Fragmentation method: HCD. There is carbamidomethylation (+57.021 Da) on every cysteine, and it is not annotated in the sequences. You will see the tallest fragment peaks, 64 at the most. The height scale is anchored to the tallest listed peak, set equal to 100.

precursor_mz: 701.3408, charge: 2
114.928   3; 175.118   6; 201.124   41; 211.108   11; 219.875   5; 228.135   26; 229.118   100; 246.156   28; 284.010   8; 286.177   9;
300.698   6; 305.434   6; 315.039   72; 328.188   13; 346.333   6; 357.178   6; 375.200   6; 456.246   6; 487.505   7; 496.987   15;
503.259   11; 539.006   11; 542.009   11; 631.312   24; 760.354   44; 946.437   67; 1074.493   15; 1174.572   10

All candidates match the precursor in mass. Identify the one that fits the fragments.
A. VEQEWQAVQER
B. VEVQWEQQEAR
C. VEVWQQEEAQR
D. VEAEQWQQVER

VEVQWEQQEAR, option B. A count of matched b and y ions gives 3 for A, 11 for B, 6 for C and 2 for D.

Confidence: firm, 99%
Annotation: 175.118 (y1) | 201.124 (a2) | 211.108 (b2-H2O) | 228.135 (internal VQ) | 229.118 (b2) | 246.156 (y2) | 328.188 (b3) | 357.178 (internal EVQ) | 375.200 (y3) | 456.246 (b4) | 503.259 (y4) | 631.312 (y5) | 760.354 (y6) | 946.437 (y7) | 1074.493 (y8)